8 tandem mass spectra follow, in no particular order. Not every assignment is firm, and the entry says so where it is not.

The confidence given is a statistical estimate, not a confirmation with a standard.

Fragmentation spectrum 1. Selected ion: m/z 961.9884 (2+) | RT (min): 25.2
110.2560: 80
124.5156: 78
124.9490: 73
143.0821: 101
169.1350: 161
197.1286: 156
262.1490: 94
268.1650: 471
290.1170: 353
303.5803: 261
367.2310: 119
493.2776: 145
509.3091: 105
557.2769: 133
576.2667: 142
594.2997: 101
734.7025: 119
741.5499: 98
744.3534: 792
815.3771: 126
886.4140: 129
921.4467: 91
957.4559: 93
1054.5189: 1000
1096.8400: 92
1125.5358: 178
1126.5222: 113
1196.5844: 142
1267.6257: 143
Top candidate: AAM(ox)PVAVAAAPAAAPAGGGEEK
Probability: 99%
Runners-up: n/a
Ion assignments: 1054.5189 is y12, 744.3534 is y8, 268.1650 is int(PVA), 290.1170 is b3, 1125.5358 is y13, 169.1350 is int(PV-CO), 197.1286 is int(PV), 493.2776 is b6-CH4SO, 1267.6257 is y15, 576.2667 is y6, 1196.5844 is y14, 557.2769 is b6, 886.4140 is y10, 815.3771 is y9, 367.2310 is int(PVAV), 509.3091 is int(PVAVAA), 143.0821 is b2, 957.4559 is y11

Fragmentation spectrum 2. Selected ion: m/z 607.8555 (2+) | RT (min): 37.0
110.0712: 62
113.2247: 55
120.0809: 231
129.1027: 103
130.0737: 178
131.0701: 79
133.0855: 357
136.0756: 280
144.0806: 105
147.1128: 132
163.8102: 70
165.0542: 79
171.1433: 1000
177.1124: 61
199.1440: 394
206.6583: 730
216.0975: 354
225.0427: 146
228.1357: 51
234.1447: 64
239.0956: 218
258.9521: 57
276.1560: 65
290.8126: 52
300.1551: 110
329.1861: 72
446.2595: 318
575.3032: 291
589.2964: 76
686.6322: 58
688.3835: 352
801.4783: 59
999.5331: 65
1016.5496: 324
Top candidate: VVTNIIEGLEK
Probability: 99%
Runners-up: n/a
Ion assignments: 199.1440 is b2, 688.3835 is y6, 1016.5496 is y9, 446.2595 is y4, 575.3032 is y5, 147.1128 is y1, 300.1551 is int(IEG), 129.1027 is y1-H2O, 999.5331 is y9-NH3, 276.1560 is y2, 801.4783 is y7

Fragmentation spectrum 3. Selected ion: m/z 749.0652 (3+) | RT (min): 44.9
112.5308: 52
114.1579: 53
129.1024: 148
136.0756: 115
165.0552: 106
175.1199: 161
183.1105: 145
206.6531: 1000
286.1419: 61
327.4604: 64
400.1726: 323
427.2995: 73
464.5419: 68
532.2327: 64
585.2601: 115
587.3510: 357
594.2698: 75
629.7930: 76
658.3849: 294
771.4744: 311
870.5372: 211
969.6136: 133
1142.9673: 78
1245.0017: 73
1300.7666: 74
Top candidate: TQDKEAGDGTTTAVVIAGELLR
Probability: 90%
Runners-up: n/a
Ion assignments: 587.3510 is y5, 771.4744 is y7, 658.3849 is y6, 870.5372 is y8, 175.1199 is y1, 969.6136 is y9, 585.2601 is b5-NH3, 629.7930 is b13-H2O++, 594.2698 is b12-H2O++

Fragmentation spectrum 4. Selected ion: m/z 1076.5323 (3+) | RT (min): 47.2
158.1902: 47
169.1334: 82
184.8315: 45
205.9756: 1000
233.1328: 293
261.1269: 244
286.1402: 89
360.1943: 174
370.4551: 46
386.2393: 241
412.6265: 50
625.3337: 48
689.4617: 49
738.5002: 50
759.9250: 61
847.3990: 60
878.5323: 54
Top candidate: M(ox)LVDSLGDIVITNDGATILDEM(ox)DIQHPAAK
Probability: 60%
Runners-up: n/a
Ion assignments: 233.1328 is a2, 261.1269 is b2, 386.2393 is y4, 360.1943 is b3, 286.1402 is int(LGD), 847.3990 is b8

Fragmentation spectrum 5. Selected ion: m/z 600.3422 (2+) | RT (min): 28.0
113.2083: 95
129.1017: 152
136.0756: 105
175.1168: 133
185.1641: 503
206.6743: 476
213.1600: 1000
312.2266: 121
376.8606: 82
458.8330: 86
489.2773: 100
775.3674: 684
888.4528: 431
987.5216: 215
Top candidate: VLVIGGGDGGTVR
Probability: 90%
Runners-up: n/a
Ion assignments: 213.1600 is b2, 775.3674 is y9, 185.1641 is a2, 888.4528 is y10, 987.5216 is y11, 175.1168 is y1, 312.2266 is b3, 489.2773 is y5

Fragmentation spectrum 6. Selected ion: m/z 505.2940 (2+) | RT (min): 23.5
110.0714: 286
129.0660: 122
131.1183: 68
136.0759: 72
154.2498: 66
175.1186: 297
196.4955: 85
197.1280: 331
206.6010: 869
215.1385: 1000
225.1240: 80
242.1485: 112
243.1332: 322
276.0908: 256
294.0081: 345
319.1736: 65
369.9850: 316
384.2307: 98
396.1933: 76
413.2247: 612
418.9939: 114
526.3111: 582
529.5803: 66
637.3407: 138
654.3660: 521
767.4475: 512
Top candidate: EILQIHTR
Probability: 99%
Runners-up: n/a
Ion assignments: 215.1385 is a2, 413.2247 is y3, 526.3111 is y4, 654.3660 is y5, 767.4475 is y6, 243.1332 is b2, 175.1186 is y1, 110.0714 is H immonium, 637.3407 is y5-NH3, 242.1485 is int(LQ), 384.2307 is y6++, 225.1240 is b2-H2O, 319.1736 is y5-NH3++

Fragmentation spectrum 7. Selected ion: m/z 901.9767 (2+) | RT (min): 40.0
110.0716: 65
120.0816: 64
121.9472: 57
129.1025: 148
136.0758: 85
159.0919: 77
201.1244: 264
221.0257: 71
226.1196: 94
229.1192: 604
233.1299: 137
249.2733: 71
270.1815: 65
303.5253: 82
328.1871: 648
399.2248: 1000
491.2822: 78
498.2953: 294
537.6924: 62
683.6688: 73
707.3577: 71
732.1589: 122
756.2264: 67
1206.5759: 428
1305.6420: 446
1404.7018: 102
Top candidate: DLVAVVGEEALSETDKK
Probability: 90%
Runners-up: n/a
Ion assignments: 399.2248 is b4, 328.1871 is b3, 229.1192 is b2, 1305.6420 is y12, 1206.5759 is y11, 498.2953 is b5, 201.1244 is a2, 129.1025 is y1-H2O, 1404.7018 is y13, 491.2822 is y4, 707.3577 is y6, 270.1815 is int(VAV)

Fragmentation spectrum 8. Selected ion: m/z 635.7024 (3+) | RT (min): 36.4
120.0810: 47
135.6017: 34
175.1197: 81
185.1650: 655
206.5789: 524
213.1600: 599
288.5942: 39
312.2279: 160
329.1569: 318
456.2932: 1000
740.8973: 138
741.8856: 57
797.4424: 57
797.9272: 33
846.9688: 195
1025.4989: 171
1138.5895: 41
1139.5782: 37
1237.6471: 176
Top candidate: VIVIAATNRPDAIDPALR
Probability: 90%
Runners-up: n/a
Ion assignments: 456.2932 is y4, 185.1650 is a2, 213.1600 is b2, 846.9688 is y16++, 1237.6471 is y11, 312.2279 is b3, 740.8973 is y14++, 175.1197 is y1, 797.4424 is y15++

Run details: Origin (species): Pyrococcus furiosus. Structure-function study of archaeal RNA polymerase and Spt4/5 in Pyrococcus furiosus. Affinity purification-mass spectrometry compared His-tagged RNA polymerase (rpoD-tagged strain) pulldowns with a His-tag-only control strain to identify interacting proteins, four replicates each. Protease used: trypsin. Run on Q Exactive HF.